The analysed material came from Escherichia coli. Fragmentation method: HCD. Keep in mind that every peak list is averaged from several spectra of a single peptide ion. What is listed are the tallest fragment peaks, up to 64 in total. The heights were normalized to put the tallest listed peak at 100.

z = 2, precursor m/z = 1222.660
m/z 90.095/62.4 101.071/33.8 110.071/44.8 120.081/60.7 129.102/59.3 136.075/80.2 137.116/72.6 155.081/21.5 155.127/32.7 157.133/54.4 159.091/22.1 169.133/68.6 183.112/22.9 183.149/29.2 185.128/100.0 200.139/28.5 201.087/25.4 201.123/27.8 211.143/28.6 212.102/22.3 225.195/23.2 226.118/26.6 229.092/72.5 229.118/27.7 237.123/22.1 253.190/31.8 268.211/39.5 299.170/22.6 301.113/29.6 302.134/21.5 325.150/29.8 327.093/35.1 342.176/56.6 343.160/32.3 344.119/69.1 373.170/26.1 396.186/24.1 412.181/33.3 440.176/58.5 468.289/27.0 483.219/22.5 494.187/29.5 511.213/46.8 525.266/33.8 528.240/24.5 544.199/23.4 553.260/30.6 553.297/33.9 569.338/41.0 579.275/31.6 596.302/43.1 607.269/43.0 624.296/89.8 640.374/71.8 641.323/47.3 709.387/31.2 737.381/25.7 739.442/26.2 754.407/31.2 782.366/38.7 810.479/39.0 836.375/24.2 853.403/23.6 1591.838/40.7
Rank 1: ALLDNNIVPVINENDAVATAEIK(+8.01)
Reliability: confident
Modified residues: a heavy SILAC label on K23
Chemical formula: C100[13C]6H178N26[15N]2O37
Calculated monoisotopic mass: 2443.3050 Da
Share of listed intensity explained: 40%
Backbone bonds with an ion: 11 of 22
Species: Escherichia coli
Order not shown by the fragments: A1-L2, L3-N6, P9-D15, A20-E21
Marked peaks: 137.116 y_1-18 | 155.127 y_1 | 157.133 a_2 | 185.128 b_2 | 268.211 y_2 | 301.113 int. NDA | 302.134 int. TAE | 342.176 int. NNI | 343.160 int. LDN | 344.119 int. DNN | 373.170 int. ATAE | 468.289 y_4 | 553.297 int. PVINE | 569.338 y_5 | 624.296 b_6-17 | 640.374 y_6 | 641.323 b_6 | 737.381 b_7-17 | 739.442 y_7 | 754.407 b_7 | 810.479 y_8 | 1591.838 y_15